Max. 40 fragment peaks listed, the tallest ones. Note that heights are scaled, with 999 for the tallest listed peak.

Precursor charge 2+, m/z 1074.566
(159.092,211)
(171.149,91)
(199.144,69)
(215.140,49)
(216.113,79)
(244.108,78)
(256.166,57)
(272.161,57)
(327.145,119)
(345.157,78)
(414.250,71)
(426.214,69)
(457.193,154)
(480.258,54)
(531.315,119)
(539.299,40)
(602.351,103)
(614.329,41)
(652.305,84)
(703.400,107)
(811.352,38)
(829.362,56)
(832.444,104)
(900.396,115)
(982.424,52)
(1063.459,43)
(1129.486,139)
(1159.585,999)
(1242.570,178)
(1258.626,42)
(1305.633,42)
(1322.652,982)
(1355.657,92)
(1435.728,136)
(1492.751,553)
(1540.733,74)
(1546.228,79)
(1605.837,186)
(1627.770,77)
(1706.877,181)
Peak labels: 531.315: y5, 602.351: y6, 703.400: y7, 832.444: y8, 1159.585: y11, 1322.652: y12, 1435.728: y13, 1492.751: y14, 1605.837: y15, 1706.877: y16, 199.144: b2, 256.166: b3, 1305.633: y12-NH3, 171.149: a2, 215.140: TL internal, 216.113: GW-CO internal, 244.108: GW internal, 272.161: TLG internal, 327.145: GWT-H2O internal, 345.157: GWT internal, 457.193: PTEE internal, 159.092: imm(W)
Rank 1: VVGWTLGIYPTEETAAEALK
Probability: 0.99
Calculated mass: 2147.1150 Da
Intensity explained: 77%
Observed mass: 2147.117 Da
Order not shown by the fragments: P10-E12, A16-K20

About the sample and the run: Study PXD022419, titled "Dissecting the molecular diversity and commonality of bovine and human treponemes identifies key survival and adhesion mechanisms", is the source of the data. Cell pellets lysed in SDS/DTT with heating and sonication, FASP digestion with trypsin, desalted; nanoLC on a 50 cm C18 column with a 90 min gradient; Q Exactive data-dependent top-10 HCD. Enzyme used for proteolysis: trypsin. Data acquired on Q Exactive.